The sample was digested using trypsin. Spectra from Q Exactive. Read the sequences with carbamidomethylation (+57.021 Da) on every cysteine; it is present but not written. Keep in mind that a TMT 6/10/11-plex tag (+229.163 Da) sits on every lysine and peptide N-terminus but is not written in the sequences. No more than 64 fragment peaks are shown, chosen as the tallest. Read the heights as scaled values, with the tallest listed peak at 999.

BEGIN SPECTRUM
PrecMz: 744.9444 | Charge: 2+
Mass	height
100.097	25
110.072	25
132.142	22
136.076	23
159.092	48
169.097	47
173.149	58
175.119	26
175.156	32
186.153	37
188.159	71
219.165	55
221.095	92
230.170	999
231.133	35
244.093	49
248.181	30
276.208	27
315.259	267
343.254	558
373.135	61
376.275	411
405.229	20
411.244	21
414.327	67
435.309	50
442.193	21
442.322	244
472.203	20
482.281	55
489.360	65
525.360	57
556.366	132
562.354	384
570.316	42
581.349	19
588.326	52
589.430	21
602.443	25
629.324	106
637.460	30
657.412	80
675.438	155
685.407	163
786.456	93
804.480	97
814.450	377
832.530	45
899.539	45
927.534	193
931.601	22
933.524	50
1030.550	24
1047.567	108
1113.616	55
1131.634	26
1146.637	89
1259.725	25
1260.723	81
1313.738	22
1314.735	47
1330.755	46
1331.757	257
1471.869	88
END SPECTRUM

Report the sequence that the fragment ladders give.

The precursor sits at m/z 744.9444 with charge 2+, so the neutral mass is 1487.874 Da.

Here is the y series, read from the C-terminus and starting from water plus a proton (19.018):
y1 376.275: +357.257 = K(+229.16)
y2 562.354: +186.079 = W
y3 675.438: +113.084 = L/I
y4 804.480: +129.042 = E
y5 933.524: +129.044 = E
y6 1047.567: +114.043 = N
y7 1146.637: +99.070 = V
Taking the last y ion from MH+ leaves 342.24 = L/I with the terminal +229.16

b-ion series, N-terminus onward, starting at 1.007 (a proton):
b1 343.254: +342.247 = L/I with the terminal +229.16
b2 442.322: +99.068 = V
b3 556.366: +114.044 = N
b4 685.407: +129.041 = E
b5 814.450: +129.043 = E
b6 927.534: +113.084 = L/I
b7 1113.616: +186.082 = W
MH+ - H2O - last b ion: 357.25 = K(+229.16)

Result: LVNEEIWK, 1487.875 Da (calculated). These steps cannot tell L from I.

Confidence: high
Fragment assignments: 230.170 [tag ion], 343.254 [b1], 376.275 [y1], 562.354 [y2], 814.450 [b5], 315.259 [a1], 442.322 [b2], 927.534 [b6], 685.407 [b4], 675.438 [y3], 556.366 [b3], 1047.567 [y6], 804.480 [y4], 786.456 [a5], 1146.637 [y7], 657.412 [a4], 414.327 [a2], 373.135 [int. NEE], 1113.616 [b7], 933.524 [y5], 244.093 [int. NE], 159.092 [imm. W], 899.539 [a6], 472.203 [int. VNEE]